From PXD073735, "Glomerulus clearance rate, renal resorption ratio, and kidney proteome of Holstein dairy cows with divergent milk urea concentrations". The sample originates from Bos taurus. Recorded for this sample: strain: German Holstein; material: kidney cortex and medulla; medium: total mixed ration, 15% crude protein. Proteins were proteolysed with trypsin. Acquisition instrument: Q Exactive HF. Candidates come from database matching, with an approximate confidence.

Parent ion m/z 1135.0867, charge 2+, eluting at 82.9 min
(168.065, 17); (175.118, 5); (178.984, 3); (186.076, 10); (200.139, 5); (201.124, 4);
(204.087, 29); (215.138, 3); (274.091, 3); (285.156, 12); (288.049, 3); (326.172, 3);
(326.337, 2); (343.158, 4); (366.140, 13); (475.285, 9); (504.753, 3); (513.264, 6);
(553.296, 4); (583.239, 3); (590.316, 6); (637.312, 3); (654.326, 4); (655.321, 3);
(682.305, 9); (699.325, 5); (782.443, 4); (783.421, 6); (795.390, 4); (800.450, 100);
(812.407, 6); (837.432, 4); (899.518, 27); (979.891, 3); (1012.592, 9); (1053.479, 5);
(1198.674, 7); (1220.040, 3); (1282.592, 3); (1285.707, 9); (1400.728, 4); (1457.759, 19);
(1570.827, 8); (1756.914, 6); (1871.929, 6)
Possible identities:
1. VANLN[Deamidated]GELGDSWIVPLDNLTK (near certain)
PTMs: deamidation on N5
Formula: C101H161N25O34
Theoretical neutral mass: 2268.1638 Da
Share of listed intensity explained: 69%
Backbone bonds with an ion: 13 of 20
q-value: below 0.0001
From protein: Podocalyxin (PODXL, F1MLI8)
Residues: 475-495
Observed mass: 2268.159 Da
Fragment annotation: 215.138 (int. LT) | 285.156 (b3) | 326.172 (int. PLD) | 343.158 (int. NLN[Deamidated]) | 475.285 (y4) | 513.264 (b5) | 553.296 (int. PLDNL) | 590.316 (y5) | 682.305 (b7-NH3) | 699.325 (b7) | 782.443 (y7-H2O) | 783.421 (y7-NH3) | 795.390 (b8-NH3) | 800.450 (y7) | 812.407 (b8) | 899.518 (y8) | 1012.592 (y9) | 1053.479 (b11-H2O) | 1198.674 (y10) | 1285.707 (y11) | 1400.728 (y12) | 1457.759 (y13) | 1570.827 (y14) | 1756.914 (y16) | 1871.929 (y17)